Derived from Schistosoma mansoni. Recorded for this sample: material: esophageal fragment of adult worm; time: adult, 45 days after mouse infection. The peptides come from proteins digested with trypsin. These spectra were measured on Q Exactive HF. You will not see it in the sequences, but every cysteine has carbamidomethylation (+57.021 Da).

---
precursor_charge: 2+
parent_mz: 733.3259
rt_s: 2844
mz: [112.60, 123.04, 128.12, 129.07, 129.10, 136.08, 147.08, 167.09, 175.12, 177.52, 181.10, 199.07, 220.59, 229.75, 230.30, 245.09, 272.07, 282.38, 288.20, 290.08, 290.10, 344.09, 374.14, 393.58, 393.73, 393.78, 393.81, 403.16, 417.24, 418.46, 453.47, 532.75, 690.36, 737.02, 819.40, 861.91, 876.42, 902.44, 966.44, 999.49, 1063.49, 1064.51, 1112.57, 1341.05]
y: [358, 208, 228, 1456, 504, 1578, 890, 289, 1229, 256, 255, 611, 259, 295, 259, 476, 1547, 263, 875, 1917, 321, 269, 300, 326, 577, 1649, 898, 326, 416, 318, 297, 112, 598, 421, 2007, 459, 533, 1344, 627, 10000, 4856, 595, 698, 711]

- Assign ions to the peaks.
  175.12: y1 | 272.07: b2-H2O | 288.20: y2 | 290.08: b2 | 374.14: PM(ox)E internal | 403.16: b3 | 417.24: y3 | 690.36: y5 | 819.40: y6 | 902.44: y7-CH4SO | 966.44: y7 | 999.49: y8-CH4SO | 1063.49: y8

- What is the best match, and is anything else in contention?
  ECLPM(ox)ECIEIR (firm)

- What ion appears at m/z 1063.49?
  m/z 1063.49 is y8: the last 8 residues (PMECIEIR), charge 1+.